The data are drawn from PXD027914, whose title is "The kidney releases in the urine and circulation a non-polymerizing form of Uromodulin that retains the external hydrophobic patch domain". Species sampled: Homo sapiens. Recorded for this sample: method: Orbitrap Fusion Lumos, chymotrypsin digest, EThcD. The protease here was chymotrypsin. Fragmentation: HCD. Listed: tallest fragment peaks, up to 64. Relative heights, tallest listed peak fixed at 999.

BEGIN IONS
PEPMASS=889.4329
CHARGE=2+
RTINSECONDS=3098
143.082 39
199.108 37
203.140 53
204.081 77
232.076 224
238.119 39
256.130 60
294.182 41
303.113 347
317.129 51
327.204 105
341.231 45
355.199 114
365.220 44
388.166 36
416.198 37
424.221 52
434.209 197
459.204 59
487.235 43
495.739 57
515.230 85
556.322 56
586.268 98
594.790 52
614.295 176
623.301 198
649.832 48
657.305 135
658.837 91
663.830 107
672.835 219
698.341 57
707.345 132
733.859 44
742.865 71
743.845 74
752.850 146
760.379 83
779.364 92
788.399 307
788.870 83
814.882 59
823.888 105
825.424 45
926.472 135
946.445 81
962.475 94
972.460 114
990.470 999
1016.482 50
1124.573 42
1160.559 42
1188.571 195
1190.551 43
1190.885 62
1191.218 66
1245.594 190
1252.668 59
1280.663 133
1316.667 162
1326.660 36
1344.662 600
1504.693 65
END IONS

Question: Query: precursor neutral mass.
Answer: 1776.851 Da [(m/z − 1.00728) × 2].

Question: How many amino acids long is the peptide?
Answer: Peptide length = 17 residues.

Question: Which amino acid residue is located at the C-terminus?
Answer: L/I, leucine or isoleucine.

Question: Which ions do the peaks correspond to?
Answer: 203.140 y_2; 434.209 y_4; 788.399 y_8; 341.231 b_3; 556.322 b_5; 760.379 b_7; 990.470 b_9; 495.739 b_9++; 1188.571 b_11; 594.790 b_11++; 1245.594 b_12; 623.301 b_12++; 1344.662 b_13; 672.835 b_13++; 1504.693 b_14; 752.850 b_14++; 823.888 b_16++; 416.198 y_4-H2O; 825.424 b_8-CH4SO; 926.472 b_9-CH4SO; 972.460 b_9-H2O; 1124.573 b_11-CH4SO; 614.295 b_12-H2O++; 1280.663 b_13-CH4SO; 1326.660 b_13-H2O; 663.830 b_13-H2O++; 743.845 b_14-H2O++; 779.364 b_15-H2O++; 814.882 b_16-H2O++; 962.475 a_9; 1316.667 a_13; 143.082 AA internal; 199.108 TP internal; 204.081 C(cam)A-CO internal; 232.076 C(cam)A internal; 238.119 PTG-H2O internal; 256.130 PTG internal; 303.113 C(cam)AA internal; 317.129 GVC(cam) internal; 355.199 PTGV internal; 388.166 GVC(cam)A internal; 515.230 PTGVC(cam) internal; 586.268 PTGVC(cam)A internal

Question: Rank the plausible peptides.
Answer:
1. ALRNTGM(ox)ETPTGVC(cam)AAL, 99%

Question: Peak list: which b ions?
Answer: b3, b5, b7, b9, b11, b12, b13, b14 and b16.

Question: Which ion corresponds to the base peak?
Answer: The peak at m/z 990.470 is the ion b_9, which here means the first 9 residues (ALRNTGMET), charge 1+.